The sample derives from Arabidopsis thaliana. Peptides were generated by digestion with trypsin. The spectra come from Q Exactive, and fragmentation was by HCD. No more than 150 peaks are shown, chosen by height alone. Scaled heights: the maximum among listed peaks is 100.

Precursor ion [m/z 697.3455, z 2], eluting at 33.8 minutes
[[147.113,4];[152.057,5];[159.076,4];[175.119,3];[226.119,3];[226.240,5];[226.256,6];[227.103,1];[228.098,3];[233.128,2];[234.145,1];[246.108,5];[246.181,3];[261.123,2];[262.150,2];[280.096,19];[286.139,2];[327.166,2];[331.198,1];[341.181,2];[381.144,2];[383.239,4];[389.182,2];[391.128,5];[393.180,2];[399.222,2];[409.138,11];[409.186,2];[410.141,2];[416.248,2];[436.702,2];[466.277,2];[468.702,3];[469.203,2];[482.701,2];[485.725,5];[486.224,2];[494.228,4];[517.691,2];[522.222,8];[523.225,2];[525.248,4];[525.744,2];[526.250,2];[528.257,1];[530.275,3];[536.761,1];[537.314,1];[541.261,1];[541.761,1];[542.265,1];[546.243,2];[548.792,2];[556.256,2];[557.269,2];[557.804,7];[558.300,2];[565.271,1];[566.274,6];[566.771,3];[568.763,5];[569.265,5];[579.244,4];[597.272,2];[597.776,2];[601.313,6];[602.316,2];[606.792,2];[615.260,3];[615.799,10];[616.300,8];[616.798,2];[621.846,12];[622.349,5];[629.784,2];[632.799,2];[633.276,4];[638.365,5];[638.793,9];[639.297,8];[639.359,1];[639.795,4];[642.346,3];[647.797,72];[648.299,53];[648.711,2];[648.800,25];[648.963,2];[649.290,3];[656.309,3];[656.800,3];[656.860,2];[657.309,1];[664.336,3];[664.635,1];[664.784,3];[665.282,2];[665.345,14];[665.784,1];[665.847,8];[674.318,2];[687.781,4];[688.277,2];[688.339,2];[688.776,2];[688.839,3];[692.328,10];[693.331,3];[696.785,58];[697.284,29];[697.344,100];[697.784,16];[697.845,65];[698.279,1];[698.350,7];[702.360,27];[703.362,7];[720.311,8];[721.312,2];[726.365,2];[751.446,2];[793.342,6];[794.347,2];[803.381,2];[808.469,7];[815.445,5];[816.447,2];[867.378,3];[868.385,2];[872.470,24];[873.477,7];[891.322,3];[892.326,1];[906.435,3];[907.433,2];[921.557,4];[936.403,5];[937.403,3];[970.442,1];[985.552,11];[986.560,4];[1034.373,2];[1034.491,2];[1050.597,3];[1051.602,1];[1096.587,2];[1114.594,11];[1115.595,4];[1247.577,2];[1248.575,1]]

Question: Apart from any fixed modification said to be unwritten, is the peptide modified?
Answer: Yes, namely trioxidation on C1 and oxidation on M9.

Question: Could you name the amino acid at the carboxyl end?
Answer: K = lysine.

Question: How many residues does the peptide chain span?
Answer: 12 residues long.

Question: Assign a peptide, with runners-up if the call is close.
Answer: C(+47.98)KELGITAM(+15.99)HVK
Probability: 0.90

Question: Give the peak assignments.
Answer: 147.113 y1+ +K | 246.181 y2+ +V | 383.239 y3+ +H | 530.275 y4+ +M(+15.99) | 601.313 y5+ +A | 702.360 y6+ +T | 815.445 y7+ +I | 872.470 y8+ +G | 985.552 y9+ +L | 1114.594 y10+ +E | 557.804 y10++ | 621.846 y11++ +K | 280.096 b2+ +C(+47.98)K | 409.138 b3+ +E | 522.222 b4+ +L | 579.244 b5+ +G | 692.328 b6+ +I | 1247.577 b11+ | 466.277 y4-CH4SO+ | 537.314 y5-CH4SO+ | 638.365 y6-CH4SO+ | 751.446 y7-CH4SO+ | 399.222 y7-H2O++ | 808.469 y8-CH4SO+ | 921.557 y9-CH4SO+ | 1050.597 y10-CH4SO+ | 1096.587 y10-H2O+ | 548.792 y10-H2O++ | 391.128 b3-H2O+ | 674.318 b6-H2O+ | 381.144 a3+ | 494.228 a4+ | 664.336 a6+ | 665.345 p-CH4SO++ | 688.339 p-H2O++ | 697.344 p++ | 410.141 b3+ iso1 | 523.225 b4+ iso1 | 558.300 y10++ iso1 | 602.316 y5+ iso1 | 622.349 y11++ iso1 | 665.847 p-CH4SO++ iso1 | 688.839 p-H2O++ iso1 | 693.331 b6+ iso1 | 697.845 p++ iso1 | 698.350 p++ iso2 | 703.362 y6+ iso1 | 816.447 y7+ iso1 | 873.477 y8+ iso1 | 986.560 y9+ iso1 | 1051.602 y10-CH4SO+ iso1 | 1115.595 y10+ iso1 | 1248.575 b11+ iso1

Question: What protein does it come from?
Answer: Small ribosomal subunit protein uS11z (RPS14A, Q9SIH0), residues 84 to 95 (other genes whose proteins hold it: 2).